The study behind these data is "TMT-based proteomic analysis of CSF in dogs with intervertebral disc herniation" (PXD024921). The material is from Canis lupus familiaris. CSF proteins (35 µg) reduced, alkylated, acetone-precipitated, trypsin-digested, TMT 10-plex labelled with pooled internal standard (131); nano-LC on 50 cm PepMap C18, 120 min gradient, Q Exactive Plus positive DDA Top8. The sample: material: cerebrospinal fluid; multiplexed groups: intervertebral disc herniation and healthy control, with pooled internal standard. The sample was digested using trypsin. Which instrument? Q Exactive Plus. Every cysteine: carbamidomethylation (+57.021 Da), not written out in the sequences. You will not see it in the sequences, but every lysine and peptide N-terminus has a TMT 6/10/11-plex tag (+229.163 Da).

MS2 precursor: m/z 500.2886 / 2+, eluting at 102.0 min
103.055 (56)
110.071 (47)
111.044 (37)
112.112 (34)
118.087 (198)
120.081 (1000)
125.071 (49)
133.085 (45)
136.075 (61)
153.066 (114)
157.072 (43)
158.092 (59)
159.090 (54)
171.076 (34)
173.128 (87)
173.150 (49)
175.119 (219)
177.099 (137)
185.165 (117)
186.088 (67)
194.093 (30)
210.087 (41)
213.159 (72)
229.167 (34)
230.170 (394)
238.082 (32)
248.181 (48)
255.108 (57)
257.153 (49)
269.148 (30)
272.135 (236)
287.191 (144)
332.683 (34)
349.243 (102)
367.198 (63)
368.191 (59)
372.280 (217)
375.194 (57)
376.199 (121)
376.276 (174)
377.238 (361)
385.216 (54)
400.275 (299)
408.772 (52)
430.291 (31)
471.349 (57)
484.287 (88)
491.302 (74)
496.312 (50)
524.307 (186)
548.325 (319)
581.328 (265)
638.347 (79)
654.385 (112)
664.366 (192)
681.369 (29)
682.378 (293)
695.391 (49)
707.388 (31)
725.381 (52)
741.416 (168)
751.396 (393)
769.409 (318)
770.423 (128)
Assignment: FFGTSIV
ID confidence: secure, 98%
Modifications: only the fixed ones
Chemical formula: C46[13C]4H75N8[15N]O12
Error: -1.3 ppm
Intensity explained: 50%
Cleavages seen: 6 of 6
Cleavage: one end was not made by the enzyme
Order taken from the database: none
Peak annotations: {"118.087": "y(1)", "377.238": "b(1)", "524.307": "b(2)", "581.328": "b(3)", "682.378": "b(4)", "769.409": "b(5)", "213.159": "y(2)-H2O", "664.366": "b(4)-H2O", "751.396": "b(5)-H2O", "349.243": "a(1)", "496.312": "a(2)", "654.385": "a(4)", "741.416": "a(5)", "120.081": "imm. F", "230.170": "intact tag"}